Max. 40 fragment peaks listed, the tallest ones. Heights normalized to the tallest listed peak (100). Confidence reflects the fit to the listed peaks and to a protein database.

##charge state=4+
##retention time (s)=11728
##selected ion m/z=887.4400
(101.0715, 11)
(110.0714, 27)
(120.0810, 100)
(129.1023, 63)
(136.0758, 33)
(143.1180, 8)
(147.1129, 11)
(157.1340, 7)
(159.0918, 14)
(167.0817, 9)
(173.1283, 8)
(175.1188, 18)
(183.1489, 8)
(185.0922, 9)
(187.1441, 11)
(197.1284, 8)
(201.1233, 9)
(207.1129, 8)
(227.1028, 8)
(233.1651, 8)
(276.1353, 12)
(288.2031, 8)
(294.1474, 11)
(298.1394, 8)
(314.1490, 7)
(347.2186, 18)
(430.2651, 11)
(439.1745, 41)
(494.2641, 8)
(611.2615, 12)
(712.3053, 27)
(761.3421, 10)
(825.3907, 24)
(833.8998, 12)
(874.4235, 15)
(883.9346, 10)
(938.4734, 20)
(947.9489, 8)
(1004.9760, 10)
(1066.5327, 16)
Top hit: KSSHAVELAC(cam)RDPSQVENLASSLQLITEC(cam)FR via the M+1 peak
Match confidence: tentative, 60%
Could also be: KSSHAVELAC(cam)RDPSQVEN(deam)LASSLQLITEC(cam)FR - speculative, 25%
Either deamidation, or the instrument picked a heavier isotope.
Protein: Ataxin-10 (ATXN10, Q9UBB4)
Position in protein: 56-86
Species: Homo sapiens
Neutral mass: 3545.731 Da (M+1 peak)
Peak labels for the leading candidate: 175.1188 is y1, 611.2615 is y4, 712.3053 is y5, 825.3907 is y6, 938.4734 is y7, 1066.5327 is y8, 833.8998 is b15(2+), 947.9489 is b17(2+), 1004.9760 is b18(2+), 874.4235 is b16-H2O(2+), 167.0817 is int. PS-H2O, 173.1283 is int. SL-CO, 185.0922 is int. PS, 201.1233 is int. SL, 101.0715 is immonium Q, 110.0714 is immonium H, 120.0810 is immonium F

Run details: Organism of origin: Homo sapiens. Experimental condition: material: primary fibroblasts; treatment: interleukin 1-beta; extract: cytoplasmic fraction; method: Q Exactive, data-dependent, label-free. Proteolysis was carried out with trypsin. Fragmentation was carried out by HCD.